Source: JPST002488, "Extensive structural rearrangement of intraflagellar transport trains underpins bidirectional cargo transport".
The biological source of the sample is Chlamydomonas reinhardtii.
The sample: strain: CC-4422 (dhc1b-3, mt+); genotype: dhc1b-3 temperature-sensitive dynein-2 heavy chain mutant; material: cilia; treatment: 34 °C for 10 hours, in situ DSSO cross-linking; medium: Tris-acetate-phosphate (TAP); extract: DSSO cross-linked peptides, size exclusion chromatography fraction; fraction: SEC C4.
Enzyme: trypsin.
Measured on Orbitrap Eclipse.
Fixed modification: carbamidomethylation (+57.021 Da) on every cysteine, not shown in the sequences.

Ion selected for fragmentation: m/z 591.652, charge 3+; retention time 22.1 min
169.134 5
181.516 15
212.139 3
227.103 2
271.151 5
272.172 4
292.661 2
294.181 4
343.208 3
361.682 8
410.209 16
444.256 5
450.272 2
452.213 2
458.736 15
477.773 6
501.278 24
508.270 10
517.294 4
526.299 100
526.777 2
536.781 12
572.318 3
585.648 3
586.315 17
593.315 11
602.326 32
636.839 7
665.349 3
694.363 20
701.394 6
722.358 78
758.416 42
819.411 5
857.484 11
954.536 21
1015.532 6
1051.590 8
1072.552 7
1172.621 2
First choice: GGRPGPAEPPVGVTGTAPR
Confidence in the match: high, 99%
Calculated monoisotopic mass: 1771.9329 Da; Backbone bonds with an ion: 12 of 18; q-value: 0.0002; Protein match: GYF domain-containing protein (CHLRE_04g225350v5, A0A2K3DUJ0); Residues: 1066-1084; Precursor neutral mass: 1771.934 Da; Order not fixed by the main ion series: G1-R3, P4-A7, P18-R19
Identified fragments: internal-EP 227.103, b3 271.151, y2 272.172, y6-H2O++ 292.661, internal-PPV 294.181, y3 343.208, b8++ 361.682, b9++ 410.209, y4 444.256, internal-PPVGV 450.272, internal-PGPAE 452.213, b10++ 458.736, y10++ 477.773, y5 501.278, b11++ 508.270, y11-H2O++ 517.294, y11++ 526.299, b12++ 536.781, precursor-H2O+++ 585.648, b13++ 586.315, b7 593.315, y6 602.326, b14++ 636.839, b15++ 665.349, a8 694.363, y7 701.394, b8 722.358, y8 758.416, b9 819.411, y9 857.484, y10 954.536, b11 1015.532, y11 1051.590, b12 1072.552